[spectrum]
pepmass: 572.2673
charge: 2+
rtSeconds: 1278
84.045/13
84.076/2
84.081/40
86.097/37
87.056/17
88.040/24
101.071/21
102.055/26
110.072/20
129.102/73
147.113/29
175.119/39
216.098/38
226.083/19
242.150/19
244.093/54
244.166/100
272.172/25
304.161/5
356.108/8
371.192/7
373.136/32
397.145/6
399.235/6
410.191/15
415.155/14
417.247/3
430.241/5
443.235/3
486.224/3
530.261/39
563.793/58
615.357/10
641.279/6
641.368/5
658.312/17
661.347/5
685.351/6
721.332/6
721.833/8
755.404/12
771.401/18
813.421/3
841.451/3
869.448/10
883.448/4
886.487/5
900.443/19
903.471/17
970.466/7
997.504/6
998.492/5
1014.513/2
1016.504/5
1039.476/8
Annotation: 84.045 [imm E-H2O], 84.081 [imm K-NH3], 86.097 [imm L/I], 87.056 [a(1)], 88.040 [imm D], 101.071 [imm Q], 102.055 [imm E], 129.102 [y(1)-H2O], 147.113 [y(1)], 216.098 [a(2)], 226.083 [b(2)-H2O], 242.150 [internal-LQ], 244.093 [b(2)], 244.166 [y(2)], 356.108 [b(3)-NH3], 371.192 [internal-ELQ], 373.136 [b(3)], 415.155 [internal-QGND], 486.224 [b(4)], 530.261 [y(5)], 658.312 [y(6)], 771.401 [y(7)], 900.443 [y(8)]
Top hit: NEELQGNDPK
ID confidence: 99%
PTMs: none | Chemical formula: C46H74N14O20 | Monoisotopic mass: 1142.5204 Da | Intensity explained: 68% | Bond coverage: 6 of 9 | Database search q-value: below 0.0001 | Source protein: Zinc finger MYM-type protein 2 (Zmym2, Q9CU65) | Neutral mass: 1142.520 Da | Stretches of unproven order: N1-E2, G6-D8

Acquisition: The specimen is from Mus musculus. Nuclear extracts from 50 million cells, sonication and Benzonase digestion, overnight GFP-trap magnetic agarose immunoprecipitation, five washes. Recorded for this sample: material: nuclear extract; extract: GFP-trap immunoprecipitate. Proteins were cut into peptides with trypsin. Instrument used: Q Exactive HF-X. Fragmentation used: HCD.